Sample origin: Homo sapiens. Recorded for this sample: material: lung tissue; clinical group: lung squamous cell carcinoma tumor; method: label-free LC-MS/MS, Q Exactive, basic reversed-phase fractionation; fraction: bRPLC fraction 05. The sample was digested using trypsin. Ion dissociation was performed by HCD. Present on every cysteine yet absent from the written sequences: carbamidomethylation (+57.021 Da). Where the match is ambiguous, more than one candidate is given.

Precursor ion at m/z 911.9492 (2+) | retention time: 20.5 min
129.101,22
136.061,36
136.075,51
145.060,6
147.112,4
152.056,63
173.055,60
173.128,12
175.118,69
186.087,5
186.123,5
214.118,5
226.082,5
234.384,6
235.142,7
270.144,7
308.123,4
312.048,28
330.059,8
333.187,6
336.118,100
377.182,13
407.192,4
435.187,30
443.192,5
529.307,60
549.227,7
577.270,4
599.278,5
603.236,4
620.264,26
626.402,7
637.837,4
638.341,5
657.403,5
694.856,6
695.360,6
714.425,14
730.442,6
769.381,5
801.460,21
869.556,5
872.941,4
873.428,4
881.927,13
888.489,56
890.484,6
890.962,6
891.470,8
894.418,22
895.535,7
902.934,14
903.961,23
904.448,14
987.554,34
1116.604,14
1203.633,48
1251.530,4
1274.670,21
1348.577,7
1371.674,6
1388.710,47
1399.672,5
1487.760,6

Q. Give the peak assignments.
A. 175.118 [y1], 333.187 [y3], 529.307 [y5], 657.403 [y6], 714.425 [y7], 801.460 [y8], 888.489 [y9], 987.554 [y10], 1116.604 [y11], 1203.633 [y12], 1274.670 [y13], 637.837 [y13^2+], 1388.710 [y14], 694.856 [y14^2+], 173.055 [b1], 336.118 [b2], 435.187 [b3], 549.227 [b4], 620.264 [b5], 1371.674 [y14-NH3], 603.236 [b5-NH3], 145.060 [a1], 308.123 [a2], 407.192 [a3], 902.934 [p-H2O^2+], 186.087 [int. NA], 186.123 [int. GK], 214.118 [int. VN], 377.182 [int. YVN], 136.075 [immonium Y], 638.341 [y13^2+ isotope], 695.360 [y14^2+ isotope]

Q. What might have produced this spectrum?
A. [Carbamyl]-EYVNASEVSSGKPVSAR
ID confidence: 99%
Other contenders: none in contention